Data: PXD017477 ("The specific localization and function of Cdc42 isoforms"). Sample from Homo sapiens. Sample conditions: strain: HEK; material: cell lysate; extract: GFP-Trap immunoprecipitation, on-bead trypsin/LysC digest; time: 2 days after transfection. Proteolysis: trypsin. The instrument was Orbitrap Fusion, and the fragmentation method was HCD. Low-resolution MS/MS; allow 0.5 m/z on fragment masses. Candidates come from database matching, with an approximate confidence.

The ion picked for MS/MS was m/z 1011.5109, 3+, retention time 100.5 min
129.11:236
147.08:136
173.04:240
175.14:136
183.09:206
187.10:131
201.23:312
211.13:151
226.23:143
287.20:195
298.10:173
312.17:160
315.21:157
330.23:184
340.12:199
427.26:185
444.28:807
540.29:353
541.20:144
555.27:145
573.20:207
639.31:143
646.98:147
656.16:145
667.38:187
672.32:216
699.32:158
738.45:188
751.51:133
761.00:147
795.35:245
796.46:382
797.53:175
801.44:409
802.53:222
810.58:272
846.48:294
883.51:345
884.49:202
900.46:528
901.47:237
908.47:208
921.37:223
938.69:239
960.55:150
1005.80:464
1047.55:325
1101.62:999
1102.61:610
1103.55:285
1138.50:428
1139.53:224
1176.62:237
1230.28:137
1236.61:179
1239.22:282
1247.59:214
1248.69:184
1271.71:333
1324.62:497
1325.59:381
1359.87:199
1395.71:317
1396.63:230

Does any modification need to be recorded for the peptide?
None.

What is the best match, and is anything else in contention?
QWTDKQLPNKAVEVAWETLQEEFSR
Conf.: secure, 99%

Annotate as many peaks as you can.
175.14 is y1 | 287.20 is a2 | 298.10 is b2-NH3 | 315.21 is b2 | 330.23 is b5++ | 667.38 is y5 | 761.00 is b13-H2O++ | 795.35 is y6 | 810.58 is b14-H2O++ | 900.46 is b7 | 901.47 is b7 M+1 | 908.47 is y7 | 1005.80 is p-H2O+++ | 1138.50 is y9 | 1139.53 is y9 M+1 | 1239.22 is b21-H2O++ | 1324.62 is y10 | 1325.59 is y10 M+1 | 1359.87 is y23++ | 1395.71 is y11 | 1396.63 is y11 M+1

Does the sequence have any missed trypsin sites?
Count: 2. Location: after K5 and K10.

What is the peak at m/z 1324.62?
For m/z 1324.62, the assignment is y10: the last 10 residues (WETLQEEFSR), charge 1+.

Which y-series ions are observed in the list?
y1, y5, y6, y7, y9, y10, y11 and y23.